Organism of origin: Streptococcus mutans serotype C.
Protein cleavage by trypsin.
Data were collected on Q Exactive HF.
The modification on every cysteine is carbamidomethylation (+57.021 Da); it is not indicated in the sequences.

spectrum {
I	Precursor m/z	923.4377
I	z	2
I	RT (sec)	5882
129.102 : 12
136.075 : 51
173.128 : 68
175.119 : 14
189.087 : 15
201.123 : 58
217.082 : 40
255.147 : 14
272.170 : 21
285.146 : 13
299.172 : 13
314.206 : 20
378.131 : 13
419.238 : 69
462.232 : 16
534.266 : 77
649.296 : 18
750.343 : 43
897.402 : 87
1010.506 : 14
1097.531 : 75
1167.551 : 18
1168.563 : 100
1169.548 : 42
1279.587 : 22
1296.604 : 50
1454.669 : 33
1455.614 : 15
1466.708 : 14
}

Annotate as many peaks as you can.
1168.563  y10+
897.402  y7+
534.266  y4+
1097.531  y9+
419.238  y3+
173.128  int SI-CO
201.123  int SI
136.075  imm(Y)
1296.604  y11+
750.343  y6+
217.082  b2+
1279.587  y11-NH3+
272.170  y2+
649.296  y5+
462.232  int YGLQ
189.087  a2+
1466.708  y13+
175.119  y1+
255.147  y2-NH3+
1010.506  y8+
299.172  int GLQ
378.131  int N(deam)DF

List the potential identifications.
SEYGLQASIFTN(deam)DFPR [99%]

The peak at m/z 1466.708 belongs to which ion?
m/z 1466.708 = y13+; the last 13 residues (GLQASIFTNDFPR), charge 1+.

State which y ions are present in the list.
y1, y2, y3, y4, y5, y6, y7, y8, y9, y10, y11 and y13.

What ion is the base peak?
That's y10+ at m/z 1168.563, in other words the last 10 residues (ASIFTNDFPR), charge 1+.